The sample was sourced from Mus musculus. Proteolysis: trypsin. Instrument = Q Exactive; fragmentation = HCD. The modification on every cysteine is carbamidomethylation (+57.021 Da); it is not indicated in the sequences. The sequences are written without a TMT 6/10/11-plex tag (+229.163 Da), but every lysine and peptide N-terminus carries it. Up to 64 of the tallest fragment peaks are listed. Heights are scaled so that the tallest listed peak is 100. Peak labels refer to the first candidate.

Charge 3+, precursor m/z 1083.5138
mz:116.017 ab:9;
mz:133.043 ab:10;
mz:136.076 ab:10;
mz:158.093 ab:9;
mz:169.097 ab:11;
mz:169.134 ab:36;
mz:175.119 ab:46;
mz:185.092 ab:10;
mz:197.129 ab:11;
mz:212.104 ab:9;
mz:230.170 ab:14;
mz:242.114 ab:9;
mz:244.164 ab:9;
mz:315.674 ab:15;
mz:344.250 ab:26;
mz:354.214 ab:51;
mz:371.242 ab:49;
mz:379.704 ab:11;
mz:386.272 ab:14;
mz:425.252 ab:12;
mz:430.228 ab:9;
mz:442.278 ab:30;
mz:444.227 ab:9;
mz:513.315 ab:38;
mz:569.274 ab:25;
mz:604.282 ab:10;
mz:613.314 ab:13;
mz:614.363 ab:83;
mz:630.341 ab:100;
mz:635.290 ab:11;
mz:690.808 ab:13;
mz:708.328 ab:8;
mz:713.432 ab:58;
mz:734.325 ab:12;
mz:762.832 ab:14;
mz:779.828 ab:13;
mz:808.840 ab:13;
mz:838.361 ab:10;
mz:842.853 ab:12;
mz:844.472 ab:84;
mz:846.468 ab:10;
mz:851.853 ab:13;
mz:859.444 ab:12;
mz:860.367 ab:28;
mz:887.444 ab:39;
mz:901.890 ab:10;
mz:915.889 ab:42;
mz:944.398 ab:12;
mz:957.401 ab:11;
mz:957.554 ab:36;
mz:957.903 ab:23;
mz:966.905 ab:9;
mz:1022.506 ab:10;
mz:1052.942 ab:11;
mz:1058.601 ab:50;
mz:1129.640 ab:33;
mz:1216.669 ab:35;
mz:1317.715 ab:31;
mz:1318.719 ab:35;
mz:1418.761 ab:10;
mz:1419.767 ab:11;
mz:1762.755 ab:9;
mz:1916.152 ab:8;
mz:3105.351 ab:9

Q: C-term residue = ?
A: Residue: arginine (R).

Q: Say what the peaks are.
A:
630.341 → b3
844.472 → y8
614.363 → y6
713.432 → y7
354.214 → y3-NH3
1058.601 → y10
371.242 → y3
175.119 → y1
915.889 → b14++
887.444 → b6
513.315 → y5
957.554 → y9
169.134 → PV-CO internal
1216.669 → y12
1318.719 → y13 isotope
1129.640 → y11
1317.715 → y13
442.278 → y4
569.274 → b8++
957.903 → b15-NH3++
315.674 → b3++
386.272 → b1
230.170 → tag ion
613.314 → b3-NH3
851.853 → b13++
779.828 → b11++
690.808 → b10-H2O++
425.252 → y4-NH3
842.853 → b13-H2O++
859.444 → a6
1419.767 → y14 isotope
379.704 → b5++
197.129 → PV internal
957.401 → b15-H2O++
169.097 → AP internal
1418.761 → y14
133.043 → imm(C(cam))
136.076 → imm(Y)
444.227 → b6++
158.093 → y1-NH3

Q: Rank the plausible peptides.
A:
- REDAGEYSCTCGSQTTSATLMVTAAPVR | 0.99

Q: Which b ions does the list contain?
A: b1, b3, b5, b6, b8, b11, b13 and b14.